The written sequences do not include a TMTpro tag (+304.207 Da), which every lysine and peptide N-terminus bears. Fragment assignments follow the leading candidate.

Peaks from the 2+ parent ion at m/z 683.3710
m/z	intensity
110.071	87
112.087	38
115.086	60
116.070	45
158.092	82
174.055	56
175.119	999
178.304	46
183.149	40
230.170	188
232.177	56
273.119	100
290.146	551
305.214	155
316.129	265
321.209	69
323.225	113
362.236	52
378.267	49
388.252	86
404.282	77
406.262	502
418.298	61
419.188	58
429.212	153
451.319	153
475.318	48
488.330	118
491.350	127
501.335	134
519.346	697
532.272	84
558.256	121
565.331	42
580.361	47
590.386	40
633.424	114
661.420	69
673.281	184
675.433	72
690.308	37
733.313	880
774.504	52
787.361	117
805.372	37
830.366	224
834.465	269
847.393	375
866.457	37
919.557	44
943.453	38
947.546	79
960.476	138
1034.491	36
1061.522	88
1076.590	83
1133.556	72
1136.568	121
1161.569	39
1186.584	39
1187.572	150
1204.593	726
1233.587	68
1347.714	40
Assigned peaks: 175.119 [y1 +R] | 290.146 [y2 +D] | 419.188 [y3 +E] | 532.272 [y4 +L] | 847.393 [y6 +PW(diox)] | 960.476 [y7 +I] | 406.262 [b1 +T] | 519.346 [b2 +I] | 834.465 [b4 +PW(diox)] | 947.546 [b5 +L] | 1076.590 [b6 +E] | 158.092 [y1-17] | 273.119 [y2-17] | 733.313 [y5-17] | 830.366 [y6-17] | 943.453 [y7-17] | 501.335 [b2-18] | 378.267 [a1] | 491.350 [a2] | 919.557 [a5] | 316.129 [int PW(diox)] | 429.212 [int IPW(diox)] | 558.256 [int PW(diox)LE] | 673.281 [int PW(diox)LED] | 112.087 [R-17 immonium] | 305.214 [tag ion]
Peptide call: TIPW(diox)LEDR
Match probability: 90%
PTMs: dioxidation on W4 | Calculated monoisotopic mass: 1364.7261 Da | Precursor error: +1.0 ppm | Share of listed intensity explained: 65% | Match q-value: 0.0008 | Protein: Alpha-actinin-4 (Actn4, P57780) | Protein's organism: Mus musculus | Neutral mass: 1364.727 Da

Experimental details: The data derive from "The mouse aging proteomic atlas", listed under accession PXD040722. Source organism: Mus musculus. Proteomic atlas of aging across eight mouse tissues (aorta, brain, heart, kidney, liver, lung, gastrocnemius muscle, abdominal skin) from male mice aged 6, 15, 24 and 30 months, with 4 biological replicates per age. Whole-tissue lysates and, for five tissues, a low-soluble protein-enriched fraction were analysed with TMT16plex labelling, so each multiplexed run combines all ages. Conditions of this sample: strain: C57BL/6J; genotype: wild type; mixed in run: ages 6, 15, 24 and 30 months. Digestion enzyme: trypsin. Spectrometer: Orbitrap Fusion Lumos.